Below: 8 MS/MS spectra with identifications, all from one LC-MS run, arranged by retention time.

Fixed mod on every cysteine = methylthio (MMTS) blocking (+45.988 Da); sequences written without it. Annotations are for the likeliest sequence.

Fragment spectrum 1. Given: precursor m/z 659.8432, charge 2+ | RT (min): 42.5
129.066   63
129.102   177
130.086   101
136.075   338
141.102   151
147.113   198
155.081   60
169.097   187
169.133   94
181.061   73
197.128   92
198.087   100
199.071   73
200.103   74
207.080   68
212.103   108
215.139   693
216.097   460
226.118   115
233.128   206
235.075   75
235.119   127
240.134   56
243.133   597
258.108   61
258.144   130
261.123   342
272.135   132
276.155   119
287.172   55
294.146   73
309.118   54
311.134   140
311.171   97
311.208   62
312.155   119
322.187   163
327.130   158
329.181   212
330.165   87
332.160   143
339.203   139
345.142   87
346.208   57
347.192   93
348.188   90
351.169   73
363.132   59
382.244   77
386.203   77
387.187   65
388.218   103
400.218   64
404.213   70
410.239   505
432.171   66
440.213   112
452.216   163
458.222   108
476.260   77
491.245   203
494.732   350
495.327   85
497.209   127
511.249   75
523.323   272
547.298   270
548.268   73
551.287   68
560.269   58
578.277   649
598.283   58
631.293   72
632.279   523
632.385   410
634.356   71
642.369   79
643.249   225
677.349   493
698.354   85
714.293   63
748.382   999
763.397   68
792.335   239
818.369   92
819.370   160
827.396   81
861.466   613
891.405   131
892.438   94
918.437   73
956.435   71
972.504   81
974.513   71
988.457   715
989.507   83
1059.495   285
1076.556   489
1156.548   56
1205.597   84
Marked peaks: y7 at 748.382; a2 at 215.139; y5 at 578.277; y8 at 861.466; b2 at 243.133; y6 at 677.349; y10 at 1076.556; internal SQL at 329.181; y4 at 491.245; y1 at 147.113; y1-H2O at 129.102; internal ESQ-H2O at 327.130; y2-H2O at 258.144; y2 at 276.155; b3-H2O at 312.155; b4-H2O at 440.213; b4 at 458.222; y1-NH3 at 130.086; internal SQL-H2O at 311.171; b3 at 330.165; internal ESQ at 345.142; y11 at 1205.597; y9-NH3 at 972.504; y3-H2O at 386.203; y3 at 404.213; internal SSQE at 432.171; y3-NH3 at 387.187; internal SQLA at 400.218; y5-H2O at 560.269
Suggested sequence: LESQLAVSSQEK, probability 99%
Modified residues: none
Elemental formula: C55H95N15O22
Precursor error: -4.4 ppm
Backbone bonds with an ion: 11 of 11
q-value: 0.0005
Probable second peptide in the scan: M[+15.9949]SQEEFVTGM[+15.9949]K [z=2] - b2 at 235.075; y2 at 294.146; y3 at 351.169; b3 at 363.132; y4 at 452.216; y5 at 551.287; y6 at 698.354; y7 at 827.396; y8 at 956.435

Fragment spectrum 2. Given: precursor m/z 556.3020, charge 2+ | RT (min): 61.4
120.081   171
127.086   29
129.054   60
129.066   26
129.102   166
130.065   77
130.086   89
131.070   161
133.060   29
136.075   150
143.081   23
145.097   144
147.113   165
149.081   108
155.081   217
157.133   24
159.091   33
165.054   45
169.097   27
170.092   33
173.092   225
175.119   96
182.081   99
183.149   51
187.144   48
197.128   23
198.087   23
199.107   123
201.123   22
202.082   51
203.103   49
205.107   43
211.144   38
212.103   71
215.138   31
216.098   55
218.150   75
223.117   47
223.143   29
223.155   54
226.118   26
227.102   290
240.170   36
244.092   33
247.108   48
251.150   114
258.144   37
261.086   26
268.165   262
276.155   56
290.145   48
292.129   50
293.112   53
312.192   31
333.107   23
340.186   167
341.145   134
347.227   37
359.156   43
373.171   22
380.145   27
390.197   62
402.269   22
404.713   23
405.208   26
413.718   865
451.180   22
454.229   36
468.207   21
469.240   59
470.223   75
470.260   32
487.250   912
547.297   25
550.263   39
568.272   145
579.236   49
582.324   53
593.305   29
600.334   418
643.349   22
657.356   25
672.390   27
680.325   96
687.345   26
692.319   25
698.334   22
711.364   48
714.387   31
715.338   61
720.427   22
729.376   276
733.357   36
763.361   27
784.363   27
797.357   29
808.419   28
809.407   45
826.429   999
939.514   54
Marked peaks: y7 at 826.429; y4 at 487.250; y7++ at 413.718; y5 at 600.334; internal PE at 227.102; y6 at 729.376; b3-H2O at 268.165; b2 at 173.092; b2-H2O at 155.081; internal LPE at 340.186; y1-H2O at 129.102; y1 at 147.113; a2 at 145.097; internal PNE at 341.145; internal PE-CO at 199.107; internal PELPNE at 680.325; y1-NH3 at 130.086; y4-NH3 at 470.223; internal PN at 212.103; y3 at 390.197; y4-H2O at 469.240; y2 at 276.155; internal NE-CO at 216.098; y8 at 939.514; y5-H2O at 582.324; internal LP-CO at 183.149; internal TL-CO at 187.144; y6-H2O at 711.364; y7-NH3 at 809.407; internal LP at 211.144; y2-H2O at 258.144; internal ELPN at 454.229; internal NE at 244.092; y8++ at 470.260; internal TL at 215.138; internal TLP at 312.192; y7-H2O at 808.419; y7-NH3++ at 405.208; precursor-H2O++ at 547.297; y7-H2O++ at 404.713; internal TL-H2O at 197.128; y3-NH3 at 373.171
Suggested sequence: ATLPELPNEK, probability 99%
Modified residues: none
Elemental formula: C49H82N12O17
Precursor error: -2.4 ppm
Backbone bonds with an ion: 8 of 9
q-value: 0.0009

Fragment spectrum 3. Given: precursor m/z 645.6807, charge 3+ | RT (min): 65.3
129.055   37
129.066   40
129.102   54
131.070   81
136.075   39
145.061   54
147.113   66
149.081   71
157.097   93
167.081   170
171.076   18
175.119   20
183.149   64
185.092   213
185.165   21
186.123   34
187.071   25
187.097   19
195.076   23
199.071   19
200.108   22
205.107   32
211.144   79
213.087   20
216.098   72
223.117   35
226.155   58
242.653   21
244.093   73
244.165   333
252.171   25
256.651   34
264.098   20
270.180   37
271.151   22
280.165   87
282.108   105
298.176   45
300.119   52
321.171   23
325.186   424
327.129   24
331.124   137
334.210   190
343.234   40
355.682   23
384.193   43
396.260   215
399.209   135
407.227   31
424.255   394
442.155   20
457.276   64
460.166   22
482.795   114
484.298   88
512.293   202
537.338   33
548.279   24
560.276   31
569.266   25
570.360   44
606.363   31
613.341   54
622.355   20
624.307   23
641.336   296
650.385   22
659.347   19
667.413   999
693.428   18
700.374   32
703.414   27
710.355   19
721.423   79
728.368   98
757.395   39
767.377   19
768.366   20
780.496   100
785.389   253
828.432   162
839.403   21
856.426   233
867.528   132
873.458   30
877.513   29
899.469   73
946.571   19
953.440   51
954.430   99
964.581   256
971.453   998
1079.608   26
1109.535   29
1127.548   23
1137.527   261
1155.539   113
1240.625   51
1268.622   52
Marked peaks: y6 at 667.413; b9 at 971.453; internal PLN at 325.186; internal PLNV at 424.255; y2 at 244.165; b5 at 641.336; b11-H2O at 1137.527; y9 at 964.581; b7 at 785.389; b8 at 856.426; internal PS at 185.092; b4 at 512.293; y6++ at 334.210; internal PS-H2O at 167.081; a8 at 828.432; internal SGAD at 331.124; b3 at 399.209; y8 at 867.528; y9++ at 482.795; b11 at 1155.539; internal DPS-H2O at 282.108; y7 at 780.496; b9-NH3 at 954.430; b6 at 728.368; internal PS-CO at 157.097; a4 at 484.298; internal PSI-H2O at 280.165; internal IP at 211.144; internal GAD at 244.093; internal SGA at 216.098; y1 at 147.113; y4 at 457.276; internal IP-CO at 183.149; y2-H2O at 226.155; a5 at 613.341; internal SG at 145.061; y1-H2O at 129.102; internal DPS at 300.119; b12 at 1268.622; b9-H2O at 953.440; a12 at 1240.625; internal PSI at 298.176; y5 at 570.360; b7-H2O++ at 384.193; internal GA at 129.066; y3 at 343.234; a7 at 757.395; b4++ at 256.651; a6 at 700.374; y10 at 1079.608; b11-H2O++ at 569.266; internal AD at 187.071; b5-NH3 at 624.307; b6-H2O++ at 355.682; b5++ at 321.171; a11 at 1127.548; b2 at 271.151; y6-NH3 at 650.385; b3++ at 200.108; b8-NH3 at 839.403; b7-NH3 at 768.366; internal DP at 213.087; internal PSIPLN at 622.355; b6-H2O at 710.355; y9-H2O at 946.571; b7-H2O at 767.377
Suggested sequence: RNQIESGADPSIPLNVPK, probability 99%
Modified residues: none
Elemental formula: C83H139N25O28
Precursor error: -1.0 ppm
Backbone bonds with an ion: 16 of 17
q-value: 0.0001

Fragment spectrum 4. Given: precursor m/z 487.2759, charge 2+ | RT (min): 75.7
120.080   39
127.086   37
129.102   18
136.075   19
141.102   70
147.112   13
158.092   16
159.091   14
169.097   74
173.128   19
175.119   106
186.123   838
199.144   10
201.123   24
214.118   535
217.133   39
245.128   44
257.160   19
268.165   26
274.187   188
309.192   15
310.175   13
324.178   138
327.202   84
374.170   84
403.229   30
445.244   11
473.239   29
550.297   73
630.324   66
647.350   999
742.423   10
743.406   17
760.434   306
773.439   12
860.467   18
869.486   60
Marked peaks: y5 at 647.350; a2 at 186.123; b2 at 214.118; y6 at 760.434; y2 at 274.187; y5++ at 324.178; y1 at 175.119; internal PFE at 374.170; b3 at 327.202; y4 at 550.297; y5-NH3 at 630.324; internal PF at 245.128; Imm-F at 120.080; internal PF-CO at 217.133; y3 at 403.229; internal PFEV at 473.239; y2-NH3 at 257.160; y6-NH3 at 743.406; y1-NH3 at 158.092; b3-H2O at 309.192; b3-NH3 at 310.175; y6-H2O at 742.423
Suggested sequence: NVIPFEVR, probability 99%
Modified residues: none
Elemental formula: C45H72N12O12
Precursor error: -2.1 ppm
Backbone bonds with an ion: 6 of 7
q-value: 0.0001

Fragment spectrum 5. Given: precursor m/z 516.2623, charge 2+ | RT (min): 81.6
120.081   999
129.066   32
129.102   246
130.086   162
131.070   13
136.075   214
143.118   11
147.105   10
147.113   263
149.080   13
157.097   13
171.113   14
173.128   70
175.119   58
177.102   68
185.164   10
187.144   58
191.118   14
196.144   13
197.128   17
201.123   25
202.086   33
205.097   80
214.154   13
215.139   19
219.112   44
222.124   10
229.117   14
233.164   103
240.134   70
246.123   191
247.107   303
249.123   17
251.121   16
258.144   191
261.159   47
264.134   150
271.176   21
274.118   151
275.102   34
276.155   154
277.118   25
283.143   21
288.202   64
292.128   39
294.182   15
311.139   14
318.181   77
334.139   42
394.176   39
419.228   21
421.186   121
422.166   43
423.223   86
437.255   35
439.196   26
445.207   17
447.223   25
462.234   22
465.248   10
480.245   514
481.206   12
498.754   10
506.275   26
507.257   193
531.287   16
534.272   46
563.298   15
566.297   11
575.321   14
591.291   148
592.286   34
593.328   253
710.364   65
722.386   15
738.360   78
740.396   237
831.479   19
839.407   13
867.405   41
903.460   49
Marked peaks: Imm-F at 120.081; y4 at 480.245; y1 at 147.113; y5 at 593.328; y1-H2O at 129.102; y6 at 740.396; Imm-Y at 136.075; precursor-H2O++ at 507.257; y2-H2O at 258.144; y1-NH3 at 130.086; y2 at 276.155; b2-H2O at 274.118; a2 at 264.134; b5-H2O at 591.291; b3-H2O at 421.186; internal FL-CO at 233.164; y3 at 423.223; internal GF at 205.097; b6-H2O at 738.360; internal FLG at 318.181; internal GF-CO at 177.102; y7 at 903.460; internal FL at 261.159; b4-H2O at 534.272; b3-NH3 at 422.166; internal GFE at 334.139; b7-H2O at 867.405; b2 at 292.128; b2-NH3 at 275.102; b3 at 439.196; internal LGFE at 447.223; internal FE at 277.118; y4-H2O at 462.234; internal YF-CO at 283.143; internal FE-CO at 249.123; y6-H2O at 722.386; internal YF at 311.139; y5-H2O at 575.321; internal LG at 171.113; internal LG-CO at 143.118; internal FLGF at 465.248
Suggested sequence: QYFLGFEK, probability 99%
Modified residues: none
Elemental formula: C51H70N10O13
Precursor error: -2.3 ppm
Backbone bonds with an ion: 7 of 7
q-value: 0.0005

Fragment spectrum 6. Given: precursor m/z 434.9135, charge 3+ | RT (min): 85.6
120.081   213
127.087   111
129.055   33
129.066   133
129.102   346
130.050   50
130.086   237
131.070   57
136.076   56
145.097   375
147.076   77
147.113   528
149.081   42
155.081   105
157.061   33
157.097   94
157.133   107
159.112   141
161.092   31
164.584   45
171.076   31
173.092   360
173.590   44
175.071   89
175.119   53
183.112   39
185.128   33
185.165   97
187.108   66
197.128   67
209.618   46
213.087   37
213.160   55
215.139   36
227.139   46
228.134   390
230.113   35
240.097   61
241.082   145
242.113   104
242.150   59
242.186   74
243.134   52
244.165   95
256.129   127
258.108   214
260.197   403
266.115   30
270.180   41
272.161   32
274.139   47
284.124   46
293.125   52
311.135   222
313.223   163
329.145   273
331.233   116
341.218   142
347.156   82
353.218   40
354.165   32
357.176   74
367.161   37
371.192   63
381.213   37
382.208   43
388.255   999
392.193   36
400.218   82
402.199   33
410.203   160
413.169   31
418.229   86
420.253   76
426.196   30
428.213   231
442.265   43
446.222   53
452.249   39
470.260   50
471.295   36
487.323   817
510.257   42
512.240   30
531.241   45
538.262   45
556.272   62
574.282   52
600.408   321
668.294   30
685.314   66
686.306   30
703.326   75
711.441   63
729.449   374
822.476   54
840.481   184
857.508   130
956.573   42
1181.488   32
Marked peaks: y4 at 388.255; y5 at 487.323; y1 at 147.113; y2 at 260.197; internal VQ at 228.134; a2 at 145.097; y7 at 729.449; b2 at 173.092; y1-H2O at 129.102; y6 at 600.408; b4-H2O at 329.145; y1-NH3 at 130.086; b5-H2O at 428.213; internal QE at 258.108; y8-NH3 at 840.481; y3-H2O at 313.223; internal LVGA at 341.218; internal SV-CO at 159.112; internal GA at 129.066; y8 at 857.508; internal SSV-H2O at 256.129; y3 at 331.233; internal AL-CO at 157.133; b2-H2O at 155.081; b3-H2O at 242.113; internal LV-CO at 185.165; y5++ at 244.165; internal VG at 157.097; internal SS at 175.071; a5 at 418.229; b4 at 347.156; internal SS-CO at 147.076; y8-H2O++ at 420.253; b7 at 703.326; internal VQE at 357.176; y2-H2O at 242.186; internal SV at 187.108; b7-H2O at 685.314; internal QEL at 371.192; y7-H2O at 711.441; b6-H2O at 556.272; internal QE-H2O at 240.097; internal GAL at 242.150; internal LV at 213.160; b5 at 446.222; internal EL at 243.134; b6 at 574.282; internal VQEL at 470.260; internal SSV at 274.139; y9 at 956.573; internal LVG at 270.180; internal EL-CO at 215.139; internal QE-CO at 230.113; internal SS-H2O at 157.061; internal SSVQ at 402.199; internal AL at 185.128
Suggested sequence: ATSSVQELVGALK, probability 99%
Modified residues: none
Elemental formula: C56H99N15O20
Precursor error: -0.3 ppm
Backbone bonds with an ion: 10 of 12
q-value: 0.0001

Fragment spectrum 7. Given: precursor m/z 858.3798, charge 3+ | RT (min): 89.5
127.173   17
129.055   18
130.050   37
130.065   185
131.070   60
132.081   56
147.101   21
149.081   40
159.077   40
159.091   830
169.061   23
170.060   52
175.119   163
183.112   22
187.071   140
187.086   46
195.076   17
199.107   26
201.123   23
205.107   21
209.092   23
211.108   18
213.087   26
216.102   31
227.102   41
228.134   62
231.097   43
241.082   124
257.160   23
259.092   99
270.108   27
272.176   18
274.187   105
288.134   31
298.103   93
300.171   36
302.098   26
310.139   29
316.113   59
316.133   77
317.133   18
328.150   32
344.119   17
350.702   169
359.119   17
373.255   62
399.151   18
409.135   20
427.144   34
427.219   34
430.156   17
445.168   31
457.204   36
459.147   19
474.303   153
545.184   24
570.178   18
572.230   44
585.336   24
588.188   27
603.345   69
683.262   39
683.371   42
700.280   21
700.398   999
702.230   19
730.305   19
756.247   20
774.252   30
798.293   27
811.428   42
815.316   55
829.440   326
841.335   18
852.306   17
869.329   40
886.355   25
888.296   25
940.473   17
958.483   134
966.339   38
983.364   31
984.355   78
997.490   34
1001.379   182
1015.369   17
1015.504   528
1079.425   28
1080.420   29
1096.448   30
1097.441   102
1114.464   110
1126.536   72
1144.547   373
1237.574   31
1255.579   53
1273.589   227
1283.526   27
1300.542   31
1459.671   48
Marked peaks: y6 at 700.398; Imm-W at 159.091; y9 at 1015.504; y10 at 1144.547; y7 at 829.440; y11 at 1273.589; b9 at 1001.379; y6++ at 350.702; y1 at 175.119; y4 at 474.303; internal DA at 187.071; y8 at 958.483; internal EE-H2O at 241.082; b10 at 1114.464; y2 at 274.187; b10-NH3 at 1097.441; internal EE at 259.092; internal EEG-H2O at 298.103; b9-NH3 at 984.355; y10-H2O at 1126.536; y5 at 603.345; y3 at 373.255; b2 at 228.134; internal EEG at 316.113; b7 at 815.316; y11-H2O at 1255.579; y12 at 1459.671; b5 at 572.230; internal ET at 231.097; y6-NH3 at 683.371; y7-H2O at 811.428; internal EP at 227.102; b8-NH3 at 869.329; internal DA-CO at 159.077; b6-NH3 at 683.262; internal LW at 300.171; b4 at 457.204; y9-H2O at 997.490; internal PETV at 427.219; internal PET at 328.150; b11 at 1300.542; b9-H2O at 983.364; internal WEE at 445.168; b10-H2O at 1096.448; internal PET-H2O at 310.139; b7-NH3 at 798.293; b11-NH3 at 1283.526; internal EP-CO at 199.107; internal DAD at 302.098; internal ET-H2O at 213.087; b8 at 886.355; y5-H2O at 585.336; internal TV at 201.123; internal EP-H2O at 209.092; y2-NH3 at 257.160; internal TV-H2O at 183.112; internal NNDD at 459.147; internal LW-CO at 272.176; b2-NH3 at 211.108; internal NND at 344.119; y8-H2O at 940.473; internal DQDA at 430.156; internal DDQ at 359.119
Suggested sequence: LNNDDQDADLWEEGEEPETVVR, probability 99%
Modified residues: none
Elemental formula: C107H161N29O45
Precursor error: -1.0 ppm
Backbone bonds with an ion: 18 of 21
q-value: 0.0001

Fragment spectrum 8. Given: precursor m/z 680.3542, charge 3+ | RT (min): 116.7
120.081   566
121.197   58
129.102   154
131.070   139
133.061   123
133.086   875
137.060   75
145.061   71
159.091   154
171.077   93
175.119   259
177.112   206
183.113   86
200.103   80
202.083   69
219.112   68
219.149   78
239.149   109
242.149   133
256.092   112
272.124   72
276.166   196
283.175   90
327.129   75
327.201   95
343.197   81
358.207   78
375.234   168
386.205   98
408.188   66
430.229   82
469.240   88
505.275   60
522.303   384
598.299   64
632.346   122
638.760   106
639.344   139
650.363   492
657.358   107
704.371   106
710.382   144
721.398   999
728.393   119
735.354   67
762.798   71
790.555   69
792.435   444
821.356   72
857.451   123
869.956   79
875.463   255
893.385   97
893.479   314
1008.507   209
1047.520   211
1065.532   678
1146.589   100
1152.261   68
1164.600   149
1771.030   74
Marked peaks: y6 at 721.398; y10 at 1065.532; Imm-F at 120.081; y5 at 650.363; y7 at 792.435; y4 at 522.303; y8 at 893.479; y1 at 175.119; b10 at 875.463; y10-H2O at 1047.520; y9 at 1008.507; y2 at 276.166; y3 at 375.234; y11 at 1164.600; b9-H2O at 710.382; b8-H2O at 639.344; b3 at 242.149; b10-H2O at 857.451; y5-H2O at 632.346; b9 at 728.393; b8 at 657.358; y6-NH3 at 704.371; b6-H2O at 469.240; b5 at 430.229; b4 at 343.197; internal AQ at 200.103; y3-NH3 at 358.207; internal VGD at 272.124; internal SG at 145.061; internal SGG at 202.083; internal AF at 219.112; y4-NH3 at 505.275
Suggested sequence: AGLTSGGLAFVGDTAAQFVTR, probability 99%
Modified residues: none
Elemental formula: C90H143N25O29
Precursor error: -3.7 ppm
Backbone bonds with an ion: 16 of 20
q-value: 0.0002

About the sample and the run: In terms of species, the sample is from Marchantia polymorpha. The proteins were cleaved with trypsin. Run on Orbitrap Exploris 480, fragmented with HCD.